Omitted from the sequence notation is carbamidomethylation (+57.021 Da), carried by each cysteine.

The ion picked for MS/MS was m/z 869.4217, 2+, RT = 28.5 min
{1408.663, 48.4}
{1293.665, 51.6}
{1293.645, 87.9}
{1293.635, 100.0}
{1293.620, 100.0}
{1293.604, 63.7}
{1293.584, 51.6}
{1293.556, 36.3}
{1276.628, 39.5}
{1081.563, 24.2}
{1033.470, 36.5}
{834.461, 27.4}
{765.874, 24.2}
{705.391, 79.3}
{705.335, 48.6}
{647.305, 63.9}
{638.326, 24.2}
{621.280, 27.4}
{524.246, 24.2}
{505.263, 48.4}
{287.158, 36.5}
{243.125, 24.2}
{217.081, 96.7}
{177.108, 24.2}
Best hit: SEIDPDNYVSICGLR (probable, 90%)
Modifications: only the fixed ones | Elemental formula: C73H116N20O27S | Calculated mass: 1736.8039 Da | Backbone bonds with an ion: 6 of 14 | Measured neutral mass: 1736.829 Da
Peak identities:
b2 217.081
y4 505.263
b5-H2O 524.246
y11-H2O²⁺ 638.326
y11²⁺ 647.305
y6 705.391
b9 1033.470
y9 1081.563
y11-NH3 1276.628
y11 1293.620
y12 1408.663

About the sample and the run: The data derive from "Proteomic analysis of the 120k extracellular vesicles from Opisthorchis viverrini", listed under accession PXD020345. Sampled organism(s): Opisthorchis viverrini. Experimental condition: material: 120k extracellular vesicles from adult worm excretory/secretory products; medium: RPMI 1640 with 1% glucose; extract: intravesicular cargo proteins (sonication release); fraction: gel slice 3. The digestion used trypsin. The experiment used TripleTOF 6600 as its mass spectrometer.